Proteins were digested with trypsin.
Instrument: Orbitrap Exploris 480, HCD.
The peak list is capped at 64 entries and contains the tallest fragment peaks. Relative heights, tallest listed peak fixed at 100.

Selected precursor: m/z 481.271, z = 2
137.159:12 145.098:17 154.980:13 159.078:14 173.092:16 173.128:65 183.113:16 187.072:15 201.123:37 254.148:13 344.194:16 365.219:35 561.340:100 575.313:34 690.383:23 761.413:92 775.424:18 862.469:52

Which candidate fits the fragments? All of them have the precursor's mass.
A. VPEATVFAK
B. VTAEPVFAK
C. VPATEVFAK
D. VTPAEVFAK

B, i.e. VTAEPVFAK. A count of matched b and y ions gives 2 for A, 6 for B, 2 for C and 4 for D.

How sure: 99%
Explained peaks: 145.098 internal TA-CO | 173.092 internal TA | 173.128 a2 | 183.113 b2-H2O | 201.123 b2 | 254.148 b3-H2O | 365.219 y3 | 561.340 y5 | 690.383 y6 | 761.413 y7 | 862.469 y8